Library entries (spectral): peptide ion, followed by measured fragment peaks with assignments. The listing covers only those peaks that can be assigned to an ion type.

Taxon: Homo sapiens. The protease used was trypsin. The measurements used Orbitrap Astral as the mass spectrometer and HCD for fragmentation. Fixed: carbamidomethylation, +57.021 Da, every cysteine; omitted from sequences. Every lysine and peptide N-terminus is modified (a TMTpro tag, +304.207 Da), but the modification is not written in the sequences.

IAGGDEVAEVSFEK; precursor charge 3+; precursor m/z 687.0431
120.082 17 imm F
187.107 7 int. VS
201.086 22 int. AE
211.107 5 int. EV-H2O
229.118 6 int. EV
245.076 4 int. DE
300.156 5 int. EVA
305.216 5 cleaved tag
418.299 21 b1
451.319 50 y1
489.336 9 b2
580.361 32 y2
603.376 7 b4
718.402 26 b5
727.432 12 y3
796.458 4 y4-H2O
814.462 39 y4
819.452 8 a6
847.447 100 b6
946.515 29 b7
1017.550 11 b8
1146.607 11 b9
Assignment confidence: 99%

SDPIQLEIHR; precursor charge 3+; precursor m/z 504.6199
110.071 26 imm H
157.107 6 y1-H2O
175.119 31 y1
183.149 13 int. PI-CO
211.143 4 int. PI
243.133 5 int. LE
295.150 7 y2-NH3
305.215 8 cleaved tag
312.176 6 y2
389.221 7 y6-H2O²⁺
392.246 6 b1
425.260 11 y3
489.266 8 b2-H2O
507.272 100 b2
537.278 4 y4-NH3
554.302 22 y4
576.328 4 a3
604.323 33 b3
667.386 34 y5
689.411 11 a4
717.409 18 b4
777.441 8 y6-H2O
778.415 19 y6-NH3
795.446 40 y6
845.472 5 b5
Assignment confidence: 99%